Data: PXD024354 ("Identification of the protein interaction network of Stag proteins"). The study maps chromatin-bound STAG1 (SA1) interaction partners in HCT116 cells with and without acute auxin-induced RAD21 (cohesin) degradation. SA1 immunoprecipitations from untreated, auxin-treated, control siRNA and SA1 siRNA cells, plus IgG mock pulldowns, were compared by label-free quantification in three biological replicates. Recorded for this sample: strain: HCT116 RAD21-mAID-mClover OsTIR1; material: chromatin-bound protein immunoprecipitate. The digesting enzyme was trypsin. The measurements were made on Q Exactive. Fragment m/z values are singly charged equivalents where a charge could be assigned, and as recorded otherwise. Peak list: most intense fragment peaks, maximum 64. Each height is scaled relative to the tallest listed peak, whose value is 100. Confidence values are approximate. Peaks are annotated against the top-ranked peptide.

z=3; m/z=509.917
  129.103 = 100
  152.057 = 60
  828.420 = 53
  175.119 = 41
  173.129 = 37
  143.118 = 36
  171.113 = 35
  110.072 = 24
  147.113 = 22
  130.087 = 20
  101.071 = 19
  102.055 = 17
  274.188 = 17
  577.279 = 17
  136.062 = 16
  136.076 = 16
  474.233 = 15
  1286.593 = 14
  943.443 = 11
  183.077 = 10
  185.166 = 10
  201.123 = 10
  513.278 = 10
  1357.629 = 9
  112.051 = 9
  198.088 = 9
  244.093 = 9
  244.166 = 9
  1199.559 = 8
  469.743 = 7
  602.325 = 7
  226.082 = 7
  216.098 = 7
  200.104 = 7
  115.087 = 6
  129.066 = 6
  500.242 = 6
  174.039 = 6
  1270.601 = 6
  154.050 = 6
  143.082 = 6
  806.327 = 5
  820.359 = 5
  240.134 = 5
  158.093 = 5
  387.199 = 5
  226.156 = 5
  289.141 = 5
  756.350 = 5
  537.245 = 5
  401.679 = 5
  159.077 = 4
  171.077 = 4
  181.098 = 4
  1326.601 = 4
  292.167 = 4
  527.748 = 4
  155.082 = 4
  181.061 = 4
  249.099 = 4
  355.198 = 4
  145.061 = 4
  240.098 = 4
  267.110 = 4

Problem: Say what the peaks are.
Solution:
175.119,y1 +R
387.199,y3 +PD
474.233,y4 +S
602.325,y5 +K
828.420,y7 +PE
943.443,y8 +D
1199.559,y11 +GAQ
1286.593,y12 +S
1357.629,y13 +A
171.113,b2 +VA
158.093,y1-NH3
527.748,y9-NH3^2
143.118,a2
198.088,internal ASG-H2O
216.098,internal ASG
355.198,internal PEK
101.071,Imm-Q
102.055,Imm-E

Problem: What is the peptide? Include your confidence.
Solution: VAASGAQDPEKSPDR - confident, 99%

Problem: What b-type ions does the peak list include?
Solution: b2.

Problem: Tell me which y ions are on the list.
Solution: y1, y3, y4, y5, y7, y8, y11, y12 and y13.

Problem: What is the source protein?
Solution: Centrosome and spindle pole-associated protein 1 (CSPP1, Q1MSJ5), residues 448 to 462.

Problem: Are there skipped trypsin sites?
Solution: 1 missed: after K11.